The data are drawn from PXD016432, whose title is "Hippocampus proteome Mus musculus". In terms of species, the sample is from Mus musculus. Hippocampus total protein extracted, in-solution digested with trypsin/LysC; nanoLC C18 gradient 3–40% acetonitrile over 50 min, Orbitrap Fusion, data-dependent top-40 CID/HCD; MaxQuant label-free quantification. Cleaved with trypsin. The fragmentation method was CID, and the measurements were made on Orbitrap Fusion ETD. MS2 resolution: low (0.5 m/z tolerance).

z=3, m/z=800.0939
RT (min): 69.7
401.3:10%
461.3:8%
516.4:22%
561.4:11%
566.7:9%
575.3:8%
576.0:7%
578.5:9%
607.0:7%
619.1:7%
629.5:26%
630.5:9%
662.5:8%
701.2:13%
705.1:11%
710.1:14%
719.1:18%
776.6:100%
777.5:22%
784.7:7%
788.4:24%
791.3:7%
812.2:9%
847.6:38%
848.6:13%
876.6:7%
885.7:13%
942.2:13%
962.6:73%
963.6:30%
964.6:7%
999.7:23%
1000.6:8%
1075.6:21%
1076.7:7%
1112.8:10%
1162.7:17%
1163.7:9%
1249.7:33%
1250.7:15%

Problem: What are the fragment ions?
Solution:
m/z 401.3: y(3)
m/z 516.4: y(4)
m/z 629.5: y(5)
m/z 847.6: y(7)
m/z 962.6: y(8)
m/z 1075.6: y(9)
m/z 1162.7: y(10)
m/z 1249.7: y(11)
m/z 461.3: b(9)^2
m/z 575.3: b(11)^2
m/z 619.1: b(12)^2
m/z 662.5: b(13)^2
m/z 719.1: b(14)^2
m/z 812.2: b(16)^2
m/z 885.7: b(17)^2
m/z 942.2: b(18)^2
m/z 999.7: b(19)^2
m/z 1112.8: b(21)^2
m/z 710.1: b(14)-H2O^2
m/z 876.6: b(17)-H2O^2
m/z 776.6: y(6) or b(15)^2
m/z 630.5: y(5) M+1
m/z 848.6: y(7) M+1
m/z 963.6: y(8) M+1
m/z 1076.7: y(9) M+1
m/z 1163.7: y(10) M+1
m/z 1250.7: y(11) M+1

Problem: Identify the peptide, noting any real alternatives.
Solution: [Gln->pyro-Glu]-QLGPGKKNDEVSSLDAFLDLIR (very high, 99%)

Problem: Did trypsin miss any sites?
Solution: Missed sites: 2, after K6 and K7.

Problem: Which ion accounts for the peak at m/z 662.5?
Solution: The m/z 662.5 peak is b(13)^2, meaning the first 13 residues (QLGPGKKNDEVSS), charge 2+.

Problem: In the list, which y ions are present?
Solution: y3, y4, y5, y7, y8, y9, y10 and y11.